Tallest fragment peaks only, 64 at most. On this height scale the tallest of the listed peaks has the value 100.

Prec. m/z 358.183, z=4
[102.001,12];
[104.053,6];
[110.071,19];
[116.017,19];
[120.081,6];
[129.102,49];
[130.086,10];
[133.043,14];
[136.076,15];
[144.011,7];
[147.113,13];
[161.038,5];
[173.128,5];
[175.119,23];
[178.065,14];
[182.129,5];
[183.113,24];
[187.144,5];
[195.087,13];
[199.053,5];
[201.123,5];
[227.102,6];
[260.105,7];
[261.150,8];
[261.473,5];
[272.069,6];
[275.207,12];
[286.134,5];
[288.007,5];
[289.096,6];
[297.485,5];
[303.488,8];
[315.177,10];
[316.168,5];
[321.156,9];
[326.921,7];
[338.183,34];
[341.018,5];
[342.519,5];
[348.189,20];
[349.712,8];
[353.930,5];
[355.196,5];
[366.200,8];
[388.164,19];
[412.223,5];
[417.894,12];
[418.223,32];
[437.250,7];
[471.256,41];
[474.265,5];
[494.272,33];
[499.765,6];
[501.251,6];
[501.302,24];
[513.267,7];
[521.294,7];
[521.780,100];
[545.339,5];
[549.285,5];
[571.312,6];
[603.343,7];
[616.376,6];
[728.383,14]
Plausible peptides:
1) C[+57.0215]NLTGRPHGVYR | very strong
PTMs: carbamidomethylation on C1
Molecular formula: C60H96N22O17S
Monoisotopic mass: 1428.7045 Da
Explained intensity: 48%
Cleavages seen: 8 of 11
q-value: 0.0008
Order taken from the database: C1-L3, G5-R6
Assignments: y9(2+) at 521.780, y8(2+) at 471.256, y2 at 338.183, y4 at 494.272, y1 at 175.119, y9(3+) at 348.189, immonium H at 110.071, b3 at 388.164, immonium Y at 136.076, y6 at 728.383, a1 at 133.043, HG internal at 195.087, TGR internal at 315.177, y2-NH3 at 321.156, y3 at 437.250, y9-NH3(2+) at 513.267, y5(2+) at 316.168, precursor-NH3(4+) at 353.930

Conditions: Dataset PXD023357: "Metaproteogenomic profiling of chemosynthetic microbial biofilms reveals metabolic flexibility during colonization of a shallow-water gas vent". Sample details: organism: microbial mat metagenome (Epsilon- and Gammaproteobacteria); material: filamentous microbial biofilm; setting: shallow-water marine gas vent, about 3 m depth; extract: total protein, Laemmli buffer and urea, in-gel trypsin digest; method: label-free nanoLC-MS/MS, C18, Q Exactive HF, data-dependent acquisition. Cleavage enzyme: trypsin.